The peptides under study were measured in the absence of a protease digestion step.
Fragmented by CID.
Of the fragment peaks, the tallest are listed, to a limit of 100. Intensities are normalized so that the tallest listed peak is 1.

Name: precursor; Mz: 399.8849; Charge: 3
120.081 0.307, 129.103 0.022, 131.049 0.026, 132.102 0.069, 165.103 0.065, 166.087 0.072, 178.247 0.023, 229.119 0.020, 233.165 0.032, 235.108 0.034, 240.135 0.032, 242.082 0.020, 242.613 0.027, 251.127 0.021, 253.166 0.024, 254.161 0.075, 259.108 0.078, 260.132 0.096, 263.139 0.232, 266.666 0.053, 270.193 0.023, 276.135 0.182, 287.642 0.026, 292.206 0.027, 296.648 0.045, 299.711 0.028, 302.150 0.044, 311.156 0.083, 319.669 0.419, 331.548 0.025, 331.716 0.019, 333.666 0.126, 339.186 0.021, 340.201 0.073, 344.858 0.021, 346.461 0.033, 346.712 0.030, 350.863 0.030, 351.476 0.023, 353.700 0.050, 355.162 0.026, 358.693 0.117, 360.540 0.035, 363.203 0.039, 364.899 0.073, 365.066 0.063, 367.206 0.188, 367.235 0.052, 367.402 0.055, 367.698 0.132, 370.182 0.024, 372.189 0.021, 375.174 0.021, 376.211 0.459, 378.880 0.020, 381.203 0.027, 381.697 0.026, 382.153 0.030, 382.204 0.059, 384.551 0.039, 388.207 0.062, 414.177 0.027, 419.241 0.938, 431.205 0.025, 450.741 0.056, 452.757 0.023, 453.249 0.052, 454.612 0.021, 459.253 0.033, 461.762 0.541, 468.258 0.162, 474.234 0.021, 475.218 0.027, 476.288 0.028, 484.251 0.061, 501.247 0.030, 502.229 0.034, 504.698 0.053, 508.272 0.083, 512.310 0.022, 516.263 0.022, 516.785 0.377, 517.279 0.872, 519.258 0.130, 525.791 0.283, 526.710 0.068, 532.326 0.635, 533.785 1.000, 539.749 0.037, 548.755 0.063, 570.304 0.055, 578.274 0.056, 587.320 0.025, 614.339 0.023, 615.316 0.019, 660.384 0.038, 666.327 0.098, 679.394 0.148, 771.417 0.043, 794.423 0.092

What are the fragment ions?
166.087 y1+ +F
263.139 y2+ +P
419.241 y3+ +R
532.326 y4+ +L
266.666 y4++
679.394 y5+ +F
340.201 y5++
794.423 y6+ +D
461.762 y7++ +K
525.791 y8++ +Q
350.863 y8+++
276.135 b2+ +FQ
519.258 b4+ +KD
260.132 b4++
666.327 b5+ +F
333.666 b5++
468.258 b7++ +LR
516.785 b8++ +P
452.757 y7-H2O++
453.249 y7-NH3++
517.279 y8-NH3++
259.108 b2-NH3+
501.247 b4-H2O+
502.229 b4-NH3+
251.127 b4-H2O++
381.203 b6-H2O++
381.697 b6-NH3++
459.253 b7-H2O++
508.272 b8-NH3++
254.161 internal RP
270.193 internal LR
372.189 internal QKD
120.081 imm F

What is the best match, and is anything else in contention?
FQKDFLRPF, secure